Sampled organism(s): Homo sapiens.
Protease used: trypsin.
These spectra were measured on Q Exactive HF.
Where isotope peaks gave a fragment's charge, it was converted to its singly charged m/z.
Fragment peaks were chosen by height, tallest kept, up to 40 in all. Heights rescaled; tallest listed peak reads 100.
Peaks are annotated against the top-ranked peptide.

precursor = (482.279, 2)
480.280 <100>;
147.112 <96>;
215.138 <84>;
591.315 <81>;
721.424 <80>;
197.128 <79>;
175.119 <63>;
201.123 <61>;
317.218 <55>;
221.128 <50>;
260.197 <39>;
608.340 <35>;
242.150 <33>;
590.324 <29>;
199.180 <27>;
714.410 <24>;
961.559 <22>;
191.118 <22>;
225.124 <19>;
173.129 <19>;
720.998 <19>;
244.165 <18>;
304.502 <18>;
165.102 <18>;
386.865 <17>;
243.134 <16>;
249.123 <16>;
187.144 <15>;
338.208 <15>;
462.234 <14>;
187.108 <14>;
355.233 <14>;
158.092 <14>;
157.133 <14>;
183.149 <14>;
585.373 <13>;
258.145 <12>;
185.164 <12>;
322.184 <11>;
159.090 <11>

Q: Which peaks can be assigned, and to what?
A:
| m/z | ion |
|---|---|
| 480.28 | y4 |
| 147.11 | y1 |
| 215.14 | a2 |
| 591.32 | y5-NH3 |
| 721.42 | y6 |
| 317.22 | y3 |
| 260.20 | y2 |
| 608.34 | y5 |
| 242.15 | internal LQ |
| 225.12 | b2-H2O |
| 243.13 | b2 |
| 338.21 | b3-H2O |
| 462.23 | internal LQYG |
| 355.23 | internal LLQ |

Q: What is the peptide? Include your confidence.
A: ELLQYGLK
P(correct): 99%

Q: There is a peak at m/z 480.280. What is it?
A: For m/z 480.280, the assignment is y4: the last 4 residues (YGLK), charge 1+.

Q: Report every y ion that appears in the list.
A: y1, y2, y3, y4, y5 and y6.

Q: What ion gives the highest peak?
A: m/z 480.280 is assigned as y4, that is, the last 4 residues (YGLK), charge 1+.